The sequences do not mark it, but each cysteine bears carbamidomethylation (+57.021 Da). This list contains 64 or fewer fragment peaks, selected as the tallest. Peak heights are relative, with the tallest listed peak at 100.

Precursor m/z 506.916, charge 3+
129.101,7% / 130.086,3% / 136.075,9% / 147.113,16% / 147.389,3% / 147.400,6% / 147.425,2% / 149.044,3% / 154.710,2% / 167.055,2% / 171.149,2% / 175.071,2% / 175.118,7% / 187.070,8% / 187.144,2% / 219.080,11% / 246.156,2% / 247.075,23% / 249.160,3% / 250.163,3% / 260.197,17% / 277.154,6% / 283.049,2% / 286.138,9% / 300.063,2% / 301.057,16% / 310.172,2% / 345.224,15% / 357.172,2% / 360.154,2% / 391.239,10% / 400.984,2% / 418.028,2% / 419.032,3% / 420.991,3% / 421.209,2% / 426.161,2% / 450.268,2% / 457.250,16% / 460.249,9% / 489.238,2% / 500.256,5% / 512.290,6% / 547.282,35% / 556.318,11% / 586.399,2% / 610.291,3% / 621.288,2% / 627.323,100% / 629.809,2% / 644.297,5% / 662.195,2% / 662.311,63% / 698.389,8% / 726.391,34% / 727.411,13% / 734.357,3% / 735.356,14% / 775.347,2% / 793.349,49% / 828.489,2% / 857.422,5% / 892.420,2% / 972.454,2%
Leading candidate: LRNQDVMDSDVAR - 0.99
Modifications: none | Chemical formula: C60H103N21O23S | Calculated mass: 1517.7256 Da | Share of listed intensity explained: 64% | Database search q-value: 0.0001 | Protein: DNA replication licensing factor MCM3 (LOC113493407, A0A7E5VFW3) | Position in protein: 596-608 | Protein's organism: Trichoplusia ni | Precursor neutral mass: 1517.726 Da
Peaks accounted for:
129.101,7% ? / 130.086,3% ? / 136.075,9% ? / 147.113,16% ? / 147.389,3% ? / 147.400,6% ? / 147.425,2% ? / 149.044,3% ? / 154.710,2% ? / 167.055,2% ? / 171.149,2% ? / 175.071,2% ? / 175.118,7% y1 / 187.070,8% ? / 187.144,2% ? / 219.080,11% int MD-CO / 246.156,2% y2 / 247.075,23% int MD / 249.160,3% ? / 250.163,3% ? / 260.197,17% ? / 277.154,6% ? / 283.049,2% ? / 286.138,9% int DVA / 300.063,2% ? / 301.057,16% ? / 310.172,2% ? / 345.224,15% y3 / 357.172,2% ? / 360.154,2% ? / 391.239,10% ? / 400.984,2% ? / 418.028,2% ? / 419.032,3% ? / 420.991,3% ? / 421.209,2% ? / 426.161,2% ? / 450.268,2% ? / 457.250,16% ? / 460.249,9% y4 / 489.238,2% ? / 500.256,5% ? / 512.290,6% b4 / 547.282,35% y5 / 556.318,11% ? / 586.399,2% ? / 610.291,3% b5-NH3 / 621.288,2% ? / 627.323,100% b5 / 629.809,2% ? / 644.297,5% y6-H2O / 662.195,2% ? / 662.311,63% y6 / 698.389,8% a6 / 726.391,34% b6 / 727.411,13% ? / 734.357,3% ? / 735.356,14% ? / 775.347,2% y7-H2O / 793.349,49% y7 / 828.489,2% ? / 857.422,5% b7 / 892.420,2% y8 / 972.454,2% b8

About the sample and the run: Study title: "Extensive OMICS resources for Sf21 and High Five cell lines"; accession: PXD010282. Organisms in this study: Spodoptera frugiperda and Trichoplusia ni. Recorded for this sample: strain: High Five; material: cells; extract: tryptic peptides, high pH reversed-phase prefractionated; method: MaxQuant Andromeda peak list, HCD FTMS. The digest was prepared with trypsin. These are deconvoluted peaks, so an ion of higher charge, the precursor included, can appear at its 1+ m/z.